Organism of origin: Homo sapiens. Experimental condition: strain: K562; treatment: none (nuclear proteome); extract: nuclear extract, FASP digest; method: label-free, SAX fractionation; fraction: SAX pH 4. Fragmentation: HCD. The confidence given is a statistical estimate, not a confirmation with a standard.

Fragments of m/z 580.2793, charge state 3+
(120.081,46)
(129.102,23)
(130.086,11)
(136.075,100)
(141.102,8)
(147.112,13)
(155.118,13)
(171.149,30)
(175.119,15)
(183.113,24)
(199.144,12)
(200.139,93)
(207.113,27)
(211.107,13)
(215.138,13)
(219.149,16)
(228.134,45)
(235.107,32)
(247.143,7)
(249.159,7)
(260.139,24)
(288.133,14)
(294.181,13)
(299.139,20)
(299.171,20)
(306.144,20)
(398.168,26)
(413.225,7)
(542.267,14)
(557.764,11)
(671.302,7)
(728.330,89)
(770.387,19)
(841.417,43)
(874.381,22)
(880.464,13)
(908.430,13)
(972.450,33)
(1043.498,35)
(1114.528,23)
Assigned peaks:
- Imm-Y, 136.075
- y(1), 175.119
- a(2), 200.139
- y(3)++, 207.113
- b(2)-NH3, 211.107
- b(2), 228.134
- internal AY, 235.107
- b(3), 299.171
- internal YAA, 306.144
- internal AYY, 398.168
- y(3), 413.225
- y(4), 542.267
- y(10)++, 557.764
- y(5), 671.302
- y(6), 728.330
- y(7), 841.417
- y(8), 972.450
- y(9), 1043.498
- y(10), 1114.528
Ranked matches:
1) NLAYYAAMLGEEHTR: confident, 99%
Modifications: none | Chemical formula: C76H115N21O24S | Monoisotopic mass: 1737.8145 Da | Share of listed intensity explained: 64% | Protein match: Prolyl 3-hydroxylase 1 (P3H1, Q32P28) | Location: 340-354 | Species: Homo sapiens | Observed mass: 1737.816 Da | Order not shown by the fragments: N1-L2, H13-T14